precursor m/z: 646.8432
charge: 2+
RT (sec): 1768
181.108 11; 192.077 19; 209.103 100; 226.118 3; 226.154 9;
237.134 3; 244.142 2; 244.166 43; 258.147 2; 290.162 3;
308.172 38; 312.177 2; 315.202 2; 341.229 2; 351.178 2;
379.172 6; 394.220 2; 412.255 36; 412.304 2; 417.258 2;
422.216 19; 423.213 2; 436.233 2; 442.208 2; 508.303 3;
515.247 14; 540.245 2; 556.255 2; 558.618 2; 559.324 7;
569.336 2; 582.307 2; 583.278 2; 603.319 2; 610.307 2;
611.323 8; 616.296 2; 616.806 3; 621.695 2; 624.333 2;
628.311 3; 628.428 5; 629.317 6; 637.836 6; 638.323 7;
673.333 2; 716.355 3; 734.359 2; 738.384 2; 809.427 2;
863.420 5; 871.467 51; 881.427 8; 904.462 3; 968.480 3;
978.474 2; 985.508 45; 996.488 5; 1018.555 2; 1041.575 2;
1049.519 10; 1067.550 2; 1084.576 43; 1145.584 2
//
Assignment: AHVNPQSFPAPK
Conf.: near certain, 99%
Mods: none
Elemental formula: C59H89N17O16
Intensity explained: 82%
Cleavages seen: 8 of 11
Explained peaks:
| m/z | ion |
|---|---|
| 181.108 | a2+ |
| 209.103 | b2+ |
| 226.118 | PQ internal |
| 226.154 | y2-H2O+ |
| 237.134 | HV internal |
| 244.166 | y2+ |
| 290.162 | b3-H2O+ |
| 308.172 | b3+ |
| 315.202 | y3+ |
| 351.178 | HVN internal |
| 394.220 | a4+ |
| 412.255 | y4+ |
| 422.216 | b4+ |
| 436.233 | y8++ |
| 559.324 | y5+ |
| 611.323 | y11++ |
| 628.311 | PQSFPA internal |
| 629.317 | b6-H2O+ |
| 637.836 | precursor-H2O++ |
| 638.323 | precursor-NH3++ |
| 716.355 | b7-H2O+ |
| 734.359 | b7+ |
| 863.420 | b8-H2O+ |
| 871.467 | y8+ |
| 881.427 | b8+ |
| 968.480 | y9-NH3+ |
| 978.474 | b9+ |
| 985.508 | y9+ |
| 1049.519 | b10+ |
| 1067.550 | y10-NH3+ |
| 1084.576 | y10+ |

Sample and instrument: Species of origin: Homo sapiens. Sample details: run type: fraction series; material: cell lysate tryptic digest; method: 2D SCX-RP UHPLC-MS/MS, short gradients; fraction: SCX 100 mM salt step. How were the ions fragmented? By HCD.